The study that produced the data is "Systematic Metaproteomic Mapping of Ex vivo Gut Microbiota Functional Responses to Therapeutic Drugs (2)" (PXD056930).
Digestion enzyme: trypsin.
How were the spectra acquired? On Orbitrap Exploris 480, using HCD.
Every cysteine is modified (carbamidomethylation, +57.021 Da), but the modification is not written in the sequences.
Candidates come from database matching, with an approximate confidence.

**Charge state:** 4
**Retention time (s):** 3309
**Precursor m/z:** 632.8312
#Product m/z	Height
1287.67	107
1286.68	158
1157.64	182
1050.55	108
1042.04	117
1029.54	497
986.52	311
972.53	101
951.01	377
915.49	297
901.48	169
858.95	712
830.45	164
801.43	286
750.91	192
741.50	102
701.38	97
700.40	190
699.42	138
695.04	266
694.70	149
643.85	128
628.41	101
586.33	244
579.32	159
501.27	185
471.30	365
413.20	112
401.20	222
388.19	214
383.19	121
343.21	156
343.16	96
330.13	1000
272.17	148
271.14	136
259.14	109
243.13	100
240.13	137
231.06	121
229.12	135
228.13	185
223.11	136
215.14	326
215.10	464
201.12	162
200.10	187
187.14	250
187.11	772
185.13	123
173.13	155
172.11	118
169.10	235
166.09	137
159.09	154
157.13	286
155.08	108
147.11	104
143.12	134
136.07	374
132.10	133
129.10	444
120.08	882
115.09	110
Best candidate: VDDVQAAIDTTIEKGAAMIDKAPR [firm]
Mods: none; Chemical formula: C107H182N30O38S; Theoretical neutral mass: 2527.2952 Da; Bond coverage: 21 of 23; Neutral mass: 2527.296 Da
Interpreted peaks: AI-CO internal = 157.13 | AP internal = 169.10 | y3++ = 172.11 | AI internal = 185.13 | a2 = 187.11 | TI-CO internal = 187.14 | QA internal = 200.10 | ID-CO internal = 201.12 | b2 = 215.10 | TI internal = 215.14 | VQ internal = 228.13 | ID internal = 229.12 | DD internal = 231.06 | IE internal = 243.13 | QAA internal = 271.14 | y2 = 272.17 | b3 = 330.13 | DVQ internal = 343.16 | y3 = 343.21 | AIDT internal = 401.20 | y4 = 471.30 | y11++ = 579.32 | y5 = 586.33 | y12++ = 643.85 | y6 = 699.42 | y13++ = 700.40 | y14++ = 750.91 | y15++ = 801.43 | y7 = 830.45 | y16++ = 858.95 | y8 = 901.48 | y17++ = 915.49 | y18++ = 951.01 | y9 = 972.53 | y19++ = 986.52 | y10 = 1029.54 | y20-NH3++ = 1042.04 | y20++ = 1050.55 | y11 = 1157.64 | y12 = 1286.68